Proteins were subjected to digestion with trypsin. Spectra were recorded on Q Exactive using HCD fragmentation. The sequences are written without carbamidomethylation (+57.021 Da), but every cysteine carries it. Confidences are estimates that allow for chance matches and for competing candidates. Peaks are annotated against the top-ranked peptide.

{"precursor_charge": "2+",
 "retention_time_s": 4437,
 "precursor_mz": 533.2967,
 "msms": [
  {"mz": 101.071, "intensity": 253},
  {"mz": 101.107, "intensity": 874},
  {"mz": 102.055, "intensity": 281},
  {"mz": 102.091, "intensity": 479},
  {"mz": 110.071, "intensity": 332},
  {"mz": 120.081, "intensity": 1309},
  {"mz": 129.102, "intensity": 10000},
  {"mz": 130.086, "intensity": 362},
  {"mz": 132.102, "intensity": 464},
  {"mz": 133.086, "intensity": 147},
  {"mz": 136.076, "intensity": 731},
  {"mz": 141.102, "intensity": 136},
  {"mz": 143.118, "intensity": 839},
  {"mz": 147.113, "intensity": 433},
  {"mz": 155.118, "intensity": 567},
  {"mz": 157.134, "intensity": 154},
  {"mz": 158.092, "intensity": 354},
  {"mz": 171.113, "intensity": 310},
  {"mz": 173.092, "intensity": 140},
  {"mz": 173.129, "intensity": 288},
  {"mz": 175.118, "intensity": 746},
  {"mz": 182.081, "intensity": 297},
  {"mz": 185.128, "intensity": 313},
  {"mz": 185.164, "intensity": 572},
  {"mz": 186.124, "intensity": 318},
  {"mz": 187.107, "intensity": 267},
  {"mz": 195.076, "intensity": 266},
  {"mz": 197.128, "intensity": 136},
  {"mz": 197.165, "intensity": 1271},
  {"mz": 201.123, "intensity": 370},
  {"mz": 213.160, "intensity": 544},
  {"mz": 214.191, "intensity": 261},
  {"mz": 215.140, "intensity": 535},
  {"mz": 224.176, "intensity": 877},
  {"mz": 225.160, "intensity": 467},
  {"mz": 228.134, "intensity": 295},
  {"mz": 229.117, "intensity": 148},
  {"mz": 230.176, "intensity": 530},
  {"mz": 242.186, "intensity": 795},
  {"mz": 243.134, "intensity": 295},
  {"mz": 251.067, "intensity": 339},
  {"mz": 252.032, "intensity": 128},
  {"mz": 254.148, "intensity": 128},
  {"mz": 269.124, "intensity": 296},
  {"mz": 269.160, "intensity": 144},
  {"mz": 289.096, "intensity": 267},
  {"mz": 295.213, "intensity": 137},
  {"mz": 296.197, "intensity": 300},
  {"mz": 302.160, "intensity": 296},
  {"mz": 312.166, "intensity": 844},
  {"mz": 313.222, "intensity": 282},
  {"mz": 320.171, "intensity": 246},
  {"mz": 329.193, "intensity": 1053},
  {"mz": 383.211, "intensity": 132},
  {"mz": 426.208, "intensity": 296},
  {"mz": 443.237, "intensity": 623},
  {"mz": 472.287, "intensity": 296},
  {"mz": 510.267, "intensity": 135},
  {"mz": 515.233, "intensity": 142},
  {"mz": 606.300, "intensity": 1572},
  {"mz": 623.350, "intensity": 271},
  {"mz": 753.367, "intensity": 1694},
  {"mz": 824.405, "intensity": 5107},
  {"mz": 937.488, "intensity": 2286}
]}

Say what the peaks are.
175.118 y1+ +R; 329.193 y3+ +PG; 443.237 y4+ +N; 606.300 y5+ +Y; 753.367 y6+ +F; 824.405 y7+ +A; 937.488 y8+ +L; 242.186 b2+ +KL; 313.222 b3+ +A; 623.350 b5+ +FY; 158.092 y1-NH3+; 312.166 y3-NH3+; 426.208 y4-NH3+; 224.176 b2-H2O+; 225.160 b2-NH3+; 295.213 b3-H2O+; 296.197 b3-NH3+; 101.107 a1+; 214.191 a2+; 157.134 int LA-CO; 185.128 int LA; 269.124 int NPG; 120.081 imm F; 136.076 imm Y

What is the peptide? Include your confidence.
1. KLAFYNPGR | almost certain, 99%

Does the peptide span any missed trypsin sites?
Missed cleavage count: 1; located after K1.

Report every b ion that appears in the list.
b2, b3 and b5.

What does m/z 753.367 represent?
m/z 753.367 corresponds to y6+, i.e. the last 6 residues (FYNPGR), charge 1+.